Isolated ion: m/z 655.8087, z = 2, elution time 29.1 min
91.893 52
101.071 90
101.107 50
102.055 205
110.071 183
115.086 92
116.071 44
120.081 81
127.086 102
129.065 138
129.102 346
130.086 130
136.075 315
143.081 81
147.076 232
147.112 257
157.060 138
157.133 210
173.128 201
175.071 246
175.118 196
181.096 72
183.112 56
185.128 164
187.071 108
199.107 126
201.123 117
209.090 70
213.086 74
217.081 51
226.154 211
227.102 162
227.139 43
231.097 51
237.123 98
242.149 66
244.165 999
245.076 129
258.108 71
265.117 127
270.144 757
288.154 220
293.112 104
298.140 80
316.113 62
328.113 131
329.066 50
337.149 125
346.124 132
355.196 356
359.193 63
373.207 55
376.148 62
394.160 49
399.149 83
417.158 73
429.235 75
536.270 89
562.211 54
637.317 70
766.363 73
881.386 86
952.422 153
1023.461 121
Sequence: SSLAADETYEPK
Confidence: very strong, 99%
Explained intensity: 84%
Backbone bonds with an ion: 10 of 11
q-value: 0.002
Observed mass: 1309.603 Da
Order not shown by the fragments: none
Fragment ions: imm. K = 101.107 | imm. E = 102.055 | int AA-CO = 115.086 | y(1)-H2O = 129.102 | y(1)-NH3 = 130.086 | imm. Y = 136.075 | int AA = 143.081 | a(2) = 147.076 | y(1) = 147.112 | b(2)-H2O = 157.060 | int LA-CO = 157.133 | int SL-CO = 173.128 | b(2) = 175.071 | int SL-H2O = 183.112 | int LA = 185.128 | int AD = 187.071 | int EP-CO = 199.107 | int SL = 201.123 | int EP-H2O = 209.090 | int ET-H2O = 213.086 | int DE-CO = 217.081 | y(2)-H2O = 226.154 | int EP = 227.102 | y(2)-NH3 = 227.139 | int ET = 231.097 | int TY-CO = 237.123 | y(2) = 244.165 | int DE = 245.076 | int AAD = 258.108 | int TY = 265.117 | b(3)-H2O = 270.144 | b(3) = 288.154 | int YE = 293.112 | int ADE = 316.113 | int DET-H2O = 328.113 | int DET = 346.124 | y(3)-H2O = 355.196 | b(4) = 359.193 | y(3) = 373.207 | int ETY-H2O = 376.148 | int ETY = 394.160 | int ADET = 417.158 | y(4) = 536.270 | y(5) = 637.317 | y(6) = 766.363 | y(7) = 881.386 | y(8) = 952.422 | y(9) = 1023.461

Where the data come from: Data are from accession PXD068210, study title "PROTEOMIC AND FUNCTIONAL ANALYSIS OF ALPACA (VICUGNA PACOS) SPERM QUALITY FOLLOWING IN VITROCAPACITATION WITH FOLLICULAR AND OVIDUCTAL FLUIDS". The specimen is from Vicugna pacos. Sample conditions: material: follicular fluid; time: preovulatory (7-9 mm follicles). Enzyme: trypsin. Tandem mass spectra were obtained on Q Exactive by means of HCD fragmentation.